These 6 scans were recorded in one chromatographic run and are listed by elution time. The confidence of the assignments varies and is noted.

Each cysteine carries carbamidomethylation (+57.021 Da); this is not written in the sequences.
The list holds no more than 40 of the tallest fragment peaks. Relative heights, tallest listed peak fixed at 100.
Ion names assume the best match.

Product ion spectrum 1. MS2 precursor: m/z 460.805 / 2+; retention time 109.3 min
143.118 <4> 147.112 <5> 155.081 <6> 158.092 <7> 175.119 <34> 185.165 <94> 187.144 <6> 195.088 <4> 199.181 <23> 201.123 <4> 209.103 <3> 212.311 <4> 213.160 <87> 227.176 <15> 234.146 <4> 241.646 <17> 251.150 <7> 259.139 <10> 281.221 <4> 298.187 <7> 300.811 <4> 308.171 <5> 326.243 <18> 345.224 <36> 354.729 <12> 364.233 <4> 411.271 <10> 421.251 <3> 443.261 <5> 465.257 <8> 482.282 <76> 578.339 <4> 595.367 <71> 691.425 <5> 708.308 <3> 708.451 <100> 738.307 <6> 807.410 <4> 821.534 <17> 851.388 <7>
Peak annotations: 158.092 y1-NH3, 175.119 y1, 185.165 a2, 195.088 internal HG, 199.181 internal LL-CO, 213.160 b2, 227.176 internal LL, 241.646 y4^2, 251.150 internal LH, 298.187 y5^2, 308.171 internal LHG, 326.243 b3, 345.224 y3, 354.729 y6^2, 364.233 internal LLH, 411.271 y7^2, 465.257 y4-NH3, 482.282 y4, 578.339 y5-NH3, 595.367 y5, 691.425 y6-NH3, 708.451 y6, 821.534 y7
Top hit: VLLLHGIR [very strong]
Calculated monoisotopic mass: 919.5967 Da; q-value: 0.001; Source protein: Putative protein-lysine deacylase ABHD14B (Abhd14b, Q6DGG1); Neutral mass: 919.595 Da

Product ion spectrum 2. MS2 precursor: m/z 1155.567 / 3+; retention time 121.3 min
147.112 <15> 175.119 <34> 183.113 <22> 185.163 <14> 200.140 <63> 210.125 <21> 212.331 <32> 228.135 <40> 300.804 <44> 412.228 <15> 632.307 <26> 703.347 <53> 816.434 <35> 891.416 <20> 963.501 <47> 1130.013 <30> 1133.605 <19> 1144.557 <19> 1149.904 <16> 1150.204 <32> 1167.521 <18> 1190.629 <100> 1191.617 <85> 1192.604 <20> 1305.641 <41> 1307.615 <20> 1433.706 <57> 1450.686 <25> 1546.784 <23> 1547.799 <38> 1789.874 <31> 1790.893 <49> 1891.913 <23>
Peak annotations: 175.119 y1, 200.140 a2, 210.125 b2-H2O, 228.135 b2, 632.307 y5, 703.347 y6, 816.434 y7, 891.416 b8-NH3, 963.501 y8, 1133.605 y10, 1149.904 p-NH3^3, 1190.629 y11, 1305.641 y12, 1433.706 y13, 1546.784 y14, 1547.799 y14 13C, 1789.874 y16
Top hit: QVVSHDLEEETGLHTGWIQN[Deamidated]GGLFIASNQQR [strong]
Calculated monoisotopic mass: 3463.6757 Da; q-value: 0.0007; Source protein: Sarcosine dehydrogenase, mitochondrial (Sardh, Q64380); Neutral mass: 3463.679 Da

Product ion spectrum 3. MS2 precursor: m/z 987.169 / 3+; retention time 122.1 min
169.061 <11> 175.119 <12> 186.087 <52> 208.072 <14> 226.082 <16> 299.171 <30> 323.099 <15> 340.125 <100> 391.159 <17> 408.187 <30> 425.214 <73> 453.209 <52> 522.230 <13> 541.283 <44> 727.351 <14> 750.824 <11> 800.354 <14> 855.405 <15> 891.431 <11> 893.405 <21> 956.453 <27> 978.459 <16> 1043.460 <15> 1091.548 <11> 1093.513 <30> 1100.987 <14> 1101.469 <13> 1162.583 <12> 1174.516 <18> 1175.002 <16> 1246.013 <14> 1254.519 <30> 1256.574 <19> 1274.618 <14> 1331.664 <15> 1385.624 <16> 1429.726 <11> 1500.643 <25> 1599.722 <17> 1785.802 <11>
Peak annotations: 169.061 b2-NH3, 186.087 b2, 299.171 b3, 1274.618 y25^2
Top hit: GQILTMANPIIGNGGAPDTTARDELGLNK, carrying a sodium ion in place of a proton (+21.982 Da) at an undetermined site [weak]
Neutral mass: 2958.485 Da

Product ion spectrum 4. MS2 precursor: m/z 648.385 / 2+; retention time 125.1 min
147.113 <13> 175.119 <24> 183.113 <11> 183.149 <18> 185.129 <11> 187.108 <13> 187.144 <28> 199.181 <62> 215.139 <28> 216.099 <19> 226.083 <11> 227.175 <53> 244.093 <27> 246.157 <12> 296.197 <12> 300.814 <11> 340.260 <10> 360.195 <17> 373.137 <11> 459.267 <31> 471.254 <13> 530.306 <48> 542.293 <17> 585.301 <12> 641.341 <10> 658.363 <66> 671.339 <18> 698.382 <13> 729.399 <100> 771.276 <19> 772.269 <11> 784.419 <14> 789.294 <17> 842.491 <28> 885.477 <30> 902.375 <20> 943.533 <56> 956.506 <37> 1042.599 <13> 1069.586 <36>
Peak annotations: 147.113 y1, 187.108 y2-NH3, 199.181 a2, 227.175 b2, 340.260 b3, 471.254 y5, 542.293 y6, 671.339 y7, 784.419 y8, 956.506 y10, 1069.586 y11
Top hit: LLLATIEAIN[Ammonia-loss]GGK [moderate]
Neutral mass: 1294.755 Da

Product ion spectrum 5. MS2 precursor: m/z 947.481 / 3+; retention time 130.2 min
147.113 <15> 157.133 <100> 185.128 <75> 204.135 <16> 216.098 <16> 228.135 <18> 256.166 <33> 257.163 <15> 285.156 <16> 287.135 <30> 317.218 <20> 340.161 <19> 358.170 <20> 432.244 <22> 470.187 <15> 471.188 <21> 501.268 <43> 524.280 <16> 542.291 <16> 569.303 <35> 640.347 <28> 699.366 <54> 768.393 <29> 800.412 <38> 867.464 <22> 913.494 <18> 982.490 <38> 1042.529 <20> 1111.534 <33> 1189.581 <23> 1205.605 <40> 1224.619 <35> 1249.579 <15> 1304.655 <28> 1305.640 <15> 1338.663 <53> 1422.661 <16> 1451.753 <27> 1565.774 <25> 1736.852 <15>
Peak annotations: 147.113 y1, 501.268 y4, 699.366 y6, 768.393 b14^2, 800.412 y7, 913.494 y8, 1042.529 y9, 1205.605 y10, 1304.655 y11, 1338.663 b24-NH3^2, 1422.661 b13
Top hit: NKPEDPPSDTDILIVYELTPTPEQK isolated at M+1 [strong]
Calculated monoisotopic mass: 2838.4175 Da; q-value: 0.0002; Source protein: E3 SUMO-protein ligase RanBP2 (Ranbp2, A0A8I5YC36); Neutral mass: 2839.421 Da (M+1 peak)

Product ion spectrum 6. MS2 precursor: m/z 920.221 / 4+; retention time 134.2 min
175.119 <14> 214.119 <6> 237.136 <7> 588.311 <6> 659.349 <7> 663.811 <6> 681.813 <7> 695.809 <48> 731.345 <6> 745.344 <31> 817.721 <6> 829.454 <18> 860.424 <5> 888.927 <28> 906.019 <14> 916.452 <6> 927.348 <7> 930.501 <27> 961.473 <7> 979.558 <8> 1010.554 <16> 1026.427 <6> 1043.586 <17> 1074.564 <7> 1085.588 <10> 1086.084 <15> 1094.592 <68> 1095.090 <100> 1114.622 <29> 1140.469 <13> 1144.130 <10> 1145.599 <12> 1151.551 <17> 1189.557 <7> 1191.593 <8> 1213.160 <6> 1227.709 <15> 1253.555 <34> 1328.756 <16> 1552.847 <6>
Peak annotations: 175.119 y1, 214.119 internal VN, 237.136 internal HV, 588.311 y5, 659.349 y6, 695.809 b11^2, 745.344 b12^2, 829.454 y8, 916.452 b24^3, 930.501 y9, 1010.554 y19^2, 1026.427 b8, 1043.586 y10, 1085.588 y21-H2O^2, 1086.084 y21-NH3^2, 1094.592 y21^2, 1095.090 y21^2 13C, 1114.622 y11, 1140.469 b9, 1144.130 y22^2, 1189.557 b10-CH4SO, 1227.709 y12, 1253.555 b10, 1328.756 y13, 1552.847 y15
Top hit: KM[Oxidation]MDEFEVNIHVPAPELQSHTIAITGLAANLDR isolated at M+1 [weak]; alternatively KMM[Oxidation]DEFEVNIHVPAPELQSHTIAITGLAANLDR isolated at M+1 [weak]
Source protein: Vigilin (Hdlbp, Q9Z1A6); Neutral mass: 3676.855 Da (M+1 peak)

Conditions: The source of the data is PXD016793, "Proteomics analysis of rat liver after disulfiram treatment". This one is from Rattus norvegicus. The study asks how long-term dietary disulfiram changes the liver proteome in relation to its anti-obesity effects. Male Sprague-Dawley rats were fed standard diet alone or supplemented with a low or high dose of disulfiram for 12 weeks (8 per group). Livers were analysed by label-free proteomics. Recorded for this sample: strain: Sprague-Dawley; material: liver; treatment: disulfiram; dose: 100 mg/kg body weight; medium: standard diet; time: 12 weeks. Digestion was done with trypsin. For these measurements the instrument was Q Exactive and fragmentation was done by HCD.